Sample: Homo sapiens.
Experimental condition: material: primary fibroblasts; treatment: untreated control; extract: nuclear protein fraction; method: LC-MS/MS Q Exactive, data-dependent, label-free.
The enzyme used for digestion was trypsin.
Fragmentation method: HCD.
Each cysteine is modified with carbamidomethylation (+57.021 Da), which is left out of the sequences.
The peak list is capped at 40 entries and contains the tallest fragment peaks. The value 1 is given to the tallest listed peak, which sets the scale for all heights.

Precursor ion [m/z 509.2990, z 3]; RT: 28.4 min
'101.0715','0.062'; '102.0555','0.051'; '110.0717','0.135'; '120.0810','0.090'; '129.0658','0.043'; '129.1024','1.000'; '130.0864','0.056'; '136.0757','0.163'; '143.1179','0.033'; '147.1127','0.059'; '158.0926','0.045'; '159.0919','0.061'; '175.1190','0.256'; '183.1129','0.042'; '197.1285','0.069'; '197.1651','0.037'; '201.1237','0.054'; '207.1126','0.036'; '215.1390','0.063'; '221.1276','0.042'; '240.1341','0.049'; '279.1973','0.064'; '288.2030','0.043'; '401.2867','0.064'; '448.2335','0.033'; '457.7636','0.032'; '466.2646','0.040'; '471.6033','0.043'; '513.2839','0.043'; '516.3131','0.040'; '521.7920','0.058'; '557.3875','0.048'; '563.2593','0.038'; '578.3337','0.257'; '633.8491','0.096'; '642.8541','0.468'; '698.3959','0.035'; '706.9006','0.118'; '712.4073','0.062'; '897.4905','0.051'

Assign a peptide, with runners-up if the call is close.
  IKELQNAGDRLLR: 99%

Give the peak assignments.
| m/z | ion |
|---|---|
| 101.0715 | Imm-Q |
| 102.0555 | Imm-E |
| 129.0658 | AG internal |
| 158.0926 | y1-NH3 |
| 175.1190 | y1 |
| 279.1973 | y4 2+ |
| 288.2030 | y2 |
| 401.2867 | y3 |
| 457.7636 | y8 2+ |
| 471.6033 | y12 3+ |
| 521.7920 | y9 2+ |
| 557.3875 | y4 |
| 578.3337 | y10 2+ |
| 633.8491 | y11-H2O 2+ |
| 642.8541 | y11 2+ |
| 706.9006 | y12 2+ |
| 712.4073 | y6-NH3 |
| 897.4905 | y8-NH3 |